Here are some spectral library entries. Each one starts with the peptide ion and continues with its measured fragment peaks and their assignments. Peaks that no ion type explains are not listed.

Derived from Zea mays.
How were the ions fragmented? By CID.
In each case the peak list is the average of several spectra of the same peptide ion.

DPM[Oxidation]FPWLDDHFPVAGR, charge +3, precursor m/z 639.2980
1013.472 ... 18 y9
852.392 ... 21 y14²⁺
783.415 ... 10 y7
778.875 ... 46 y13²⁺
705.341 ... 100 y12²⁺
656.817 ... 14 y11²⁺
646.352 ... 38 y6
601.282 ... 50 y15³⁺ isotope
600.947 ... 34 y15³⁺
507.183 ... 23 b4
499.292 ... 59 y5
479.188 ... 19 a4
360.118 ... 30 b3
How sure: 0.99

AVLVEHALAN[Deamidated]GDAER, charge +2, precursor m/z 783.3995
1183.518 ... 41 y11
1054.475 ... 68 y10
1019.539 ... 26 b10
917.420 ... 100 y9
904.510 ... 47 b9
846.382 ... 90 y8
833.476 ... 51 b8
774.881 ... 43 precursor-NH3²⁺
774.378 ... 34 precursor-H2O²⁺
733.300 ... 84 y7
720.393 ... 81 b7
698.336 ... 59 y13²⁺
662.264 ... 69 y6
649.356 ... 54 b6
641.795 ... 38 y12²⁺
621.361 ... 31 a6
592.260 ... 35 y11²⁺
547.239 ... 64 y5
527.740 ... 39 y10²⁺
512.299 ... 36 b5
383.258 ... 27 b4
375.190 ... 34 y3
284.191 ... 35 b3
How sure: 0.99

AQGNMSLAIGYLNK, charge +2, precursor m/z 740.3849
1280.650 ... 45 y12
1109.591 ... 25 y10
978.547 ... 86 y9
891.516 ... 50 y8
886.437 ... 16 b9
778.434 ... 98 y7
773.346 ... 24 b8
756.323 ... 14 b8-NH3
731.863 ... 33 precursor-NH3²⁺
707.399 ... 86 y6
695.849 ... 26 y13-H2O²⁺
685.293 ... 22 b7-NH3
594.315 ... 100 y5
537.295 ... 18 y4
502.198 ... 24 b5
261.154 ... 28 y2
How sure: 0.99

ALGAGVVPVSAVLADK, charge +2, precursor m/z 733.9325
1282.726 ... 6 y14
1154.662 ... 17 y12
1097.643 ... 8 y11
998.571 ... 46 y10
899.508 ... 100 y9
802.454 ... 3 y8
725.910 ... 7 precursor-NH3²⁺ isotope
725.418 ... 10 precursor-NH3²⁺
724.917 ... 5 precursor-H2O²⁺
703.390 ... 9 y7
616.356 ... 4 y6
568.337 ... 19 b7
567.341 ... 4 PVSAVL internal
550.329 ... 5 b7-H2O
540.342 ... 10 a7
469.269 ... 26 b6
451.259 ... 5 b6-H2O
450.259 ... 4 y9²⁺
446.252 ... 5 y4
441.275 ... 17 a6
428.242 ... 10 y4-H2O
383.220 ... 7 VPVS internal
370.203 ... 8 b5
355.227 ... 7 AVLA internal
342.207 ... 4 a5
313.179 ... 3 b4
285.150 ... 4 GAGV internal
242.145 ... 7 b3
How sure: 0.99

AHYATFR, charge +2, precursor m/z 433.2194
794.385 ... 4 y6
657.327 ... 100 y5
641.313 ... 2 y5-NH3 isotope
640.301 ... 5 y5-NH3
639.314 ... 2 y5-H2O
526.232 ... 1 b5-H2O
494.265 ... 30 y4
478.246 ... 1 y4-NH3 isotope
477.236 ... 2 y4-NH3
476.255 ... 2 y4-H2O
423.228 ... 5 y3
406.204 ... 4 y3-NH3
397.694 ... 8 y6²⁺
372.159 ... 5 b3
354.151 ... 2 b3-H2O
336.148 ... 2 YAT internal
322.180 ... 2 y2
318.138 ... 2 YAT-H2O internal
305.154 ... 5 y2-NH3
301.124 ... 2 HY internal
273.129 ... 3 HY-CO internal
249.117 ... 1 TF internal
221.127 ... 1 TF-CO internal
209.098 ... 5 b2
How sure: 0.99